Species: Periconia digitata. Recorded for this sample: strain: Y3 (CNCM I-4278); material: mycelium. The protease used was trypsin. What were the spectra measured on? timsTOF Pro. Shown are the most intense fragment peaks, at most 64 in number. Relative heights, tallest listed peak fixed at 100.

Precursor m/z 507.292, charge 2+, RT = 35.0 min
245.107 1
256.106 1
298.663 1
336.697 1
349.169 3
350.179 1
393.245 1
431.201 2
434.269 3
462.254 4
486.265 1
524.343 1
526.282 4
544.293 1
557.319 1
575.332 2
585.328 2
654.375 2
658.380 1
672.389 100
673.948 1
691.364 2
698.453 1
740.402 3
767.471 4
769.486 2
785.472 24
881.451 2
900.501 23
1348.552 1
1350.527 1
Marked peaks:
- y3, 349.169
- y4, 462.254
- y5, 575.332
- y6, 672.389
- y6^2, 336.697
- y7, 785.472
- y7^2, 393.245
- y8, 900.501
- y2-NH3, 245.107
- y5-H2O, 557.319
- y6-H2O, 654.375
- y7-H2O, 767.471
- PLLSD internal, 526.282
Top candidate: IDIPLLSDK
Match probability: 99%
Other candidates: nothing close
PTMs: none
Formula: C46H80N10O15
Calculated mass: 1012.5805 Da
Cleavages seen: 6 of 8
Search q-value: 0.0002
Source protein: thioredoxin-dependent peroxiredoxin (PDIGIT_LOCUS9908, A0A9W4XWY9)